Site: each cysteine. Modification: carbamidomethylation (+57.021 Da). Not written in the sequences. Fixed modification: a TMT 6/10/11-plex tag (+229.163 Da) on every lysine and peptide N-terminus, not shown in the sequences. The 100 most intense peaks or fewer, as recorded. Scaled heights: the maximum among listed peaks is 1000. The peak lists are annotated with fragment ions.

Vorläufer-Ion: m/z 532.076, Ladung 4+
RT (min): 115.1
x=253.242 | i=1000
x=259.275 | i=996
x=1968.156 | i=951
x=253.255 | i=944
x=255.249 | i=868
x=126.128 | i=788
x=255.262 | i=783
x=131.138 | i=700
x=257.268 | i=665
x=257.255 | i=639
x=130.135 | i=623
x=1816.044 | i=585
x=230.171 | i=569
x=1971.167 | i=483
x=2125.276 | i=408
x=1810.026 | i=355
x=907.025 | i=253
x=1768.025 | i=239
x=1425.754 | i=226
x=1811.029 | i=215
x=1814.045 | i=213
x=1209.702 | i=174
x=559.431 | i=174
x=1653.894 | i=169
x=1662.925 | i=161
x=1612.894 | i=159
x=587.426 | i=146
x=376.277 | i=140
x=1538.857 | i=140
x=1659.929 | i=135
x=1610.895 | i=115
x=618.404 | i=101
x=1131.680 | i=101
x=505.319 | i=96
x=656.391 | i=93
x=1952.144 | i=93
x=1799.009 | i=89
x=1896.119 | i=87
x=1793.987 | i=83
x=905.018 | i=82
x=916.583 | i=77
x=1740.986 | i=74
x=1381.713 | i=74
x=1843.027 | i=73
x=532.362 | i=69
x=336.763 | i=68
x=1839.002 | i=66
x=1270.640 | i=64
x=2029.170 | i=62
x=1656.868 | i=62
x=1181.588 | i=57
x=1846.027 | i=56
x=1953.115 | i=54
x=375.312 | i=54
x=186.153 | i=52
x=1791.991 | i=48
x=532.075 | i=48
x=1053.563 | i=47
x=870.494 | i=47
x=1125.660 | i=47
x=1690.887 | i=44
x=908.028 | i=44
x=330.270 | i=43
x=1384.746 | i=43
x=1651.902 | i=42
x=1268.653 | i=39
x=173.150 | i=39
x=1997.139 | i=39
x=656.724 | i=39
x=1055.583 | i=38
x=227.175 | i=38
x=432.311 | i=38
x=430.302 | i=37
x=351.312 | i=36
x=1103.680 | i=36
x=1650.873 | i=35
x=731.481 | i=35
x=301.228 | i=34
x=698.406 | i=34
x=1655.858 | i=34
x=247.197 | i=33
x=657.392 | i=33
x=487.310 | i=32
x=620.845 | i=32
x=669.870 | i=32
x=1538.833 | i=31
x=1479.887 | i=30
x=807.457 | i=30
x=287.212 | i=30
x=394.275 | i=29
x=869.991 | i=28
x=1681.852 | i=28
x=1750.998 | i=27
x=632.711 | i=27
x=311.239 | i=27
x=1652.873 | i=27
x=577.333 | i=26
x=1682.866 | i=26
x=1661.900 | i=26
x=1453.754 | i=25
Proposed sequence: unknown
Measured neutral mass: 2124.275 Da

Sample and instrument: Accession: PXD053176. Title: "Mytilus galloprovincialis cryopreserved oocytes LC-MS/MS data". This one is from Mytilus galloprovincialis. Sample conditions: material: oocytes; multiplexed conditions: seawater control, DMSO 1.5 M, ethylene glycol 1.5 M, each cryoprotectant with flash freezing or monitored slow freezing; fraction: 6. Peptides were generated by digestion with trypsin. Instrument = LTQ Orbitrap Elite.